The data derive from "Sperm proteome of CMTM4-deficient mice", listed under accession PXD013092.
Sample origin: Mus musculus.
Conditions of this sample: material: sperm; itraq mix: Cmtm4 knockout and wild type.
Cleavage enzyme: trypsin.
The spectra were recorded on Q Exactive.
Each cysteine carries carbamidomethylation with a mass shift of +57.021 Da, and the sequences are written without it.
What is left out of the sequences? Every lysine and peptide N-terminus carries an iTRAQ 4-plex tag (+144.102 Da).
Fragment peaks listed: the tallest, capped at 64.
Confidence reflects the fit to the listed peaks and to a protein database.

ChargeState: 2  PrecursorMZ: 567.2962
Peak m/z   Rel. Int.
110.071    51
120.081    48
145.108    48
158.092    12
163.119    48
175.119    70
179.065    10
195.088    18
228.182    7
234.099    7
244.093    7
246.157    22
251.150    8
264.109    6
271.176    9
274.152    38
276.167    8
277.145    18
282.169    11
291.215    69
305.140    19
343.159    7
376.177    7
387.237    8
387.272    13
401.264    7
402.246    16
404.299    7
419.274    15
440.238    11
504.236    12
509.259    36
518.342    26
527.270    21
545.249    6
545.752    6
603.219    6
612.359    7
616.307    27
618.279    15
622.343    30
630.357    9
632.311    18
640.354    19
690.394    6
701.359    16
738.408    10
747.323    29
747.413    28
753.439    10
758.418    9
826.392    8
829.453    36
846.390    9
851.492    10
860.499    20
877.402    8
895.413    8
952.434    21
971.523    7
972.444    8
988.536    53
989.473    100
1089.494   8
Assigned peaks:
mz,ion
175.119,y1
145.108,whole tag
829.453,y7
747.323,b5
305.140,b1
277.145,a1
618.279,b4
387.272,y3
158.092,y1-NH3
504.236,b3
758.418,y6
630.357,y5
846.390,b6
271.176,y2-NH3
343.159,NEV internal
376.177,b2
Candidate peptides:
1. CAQNEVLR (prob. 0.99)
Modified residues: only the fixed ones
Elemental formula: C43[13C]3H80N15[15N]O15S
Matched intensity: 25%
Backbone bonds with an ion: 7 of 7
Taxon: Mus musculus
Order not fixed by the main ion series: none